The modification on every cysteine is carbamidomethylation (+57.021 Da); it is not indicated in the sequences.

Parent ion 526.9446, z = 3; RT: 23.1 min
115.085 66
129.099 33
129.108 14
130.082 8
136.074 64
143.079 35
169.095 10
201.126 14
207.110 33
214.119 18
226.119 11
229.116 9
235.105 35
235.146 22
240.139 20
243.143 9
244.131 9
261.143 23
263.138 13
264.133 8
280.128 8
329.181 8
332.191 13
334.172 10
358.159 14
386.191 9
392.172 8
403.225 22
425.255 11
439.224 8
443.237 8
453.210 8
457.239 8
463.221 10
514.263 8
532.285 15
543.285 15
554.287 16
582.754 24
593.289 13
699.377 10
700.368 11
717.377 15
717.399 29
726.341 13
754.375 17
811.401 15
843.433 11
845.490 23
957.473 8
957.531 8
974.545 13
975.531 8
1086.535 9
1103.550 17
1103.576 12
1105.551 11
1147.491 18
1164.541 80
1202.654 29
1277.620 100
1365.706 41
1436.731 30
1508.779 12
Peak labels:
- y3, 332.191
- y4, 403.225
- y7, 717.399
- y8, 845.490
- y9, 974.545
- y10, 1103.576
- y11, 1202.654
- y12, 1365.706
- y13, 1436.731
- b2, 143.079
- b3, 214.119
- y2-NH3, 244.131
- y5-H2O, 514.263
- y7-H2O, 699.377
- y7-NH3, 700.368
- y10-NH3, 1086.535
- y10-H2O^2, 543.285
- a2, 115.085
- int KEA, 329.181
- int AYVE, 463.221
- imm. Y, 136.074
Proposed sequence: AAAYVEEKGKEAANK (0.99)
Modifications: none
Molecular formula: C68H111N19O24
Precursor mass error: +4.5 ppm
Share of listed intensity explained: 39%
Backbone bonds with an ion: 9 of 14
Protein: Protein COLD-REGULATED 15A, chloroplastic (COR15A, Q42512)
Position in protein: 108-122

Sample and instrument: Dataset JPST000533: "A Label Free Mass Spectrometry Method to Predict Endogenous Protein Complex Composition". The sample was sourced from Arabidopsis thaliana. Protease for the digest: trypsin.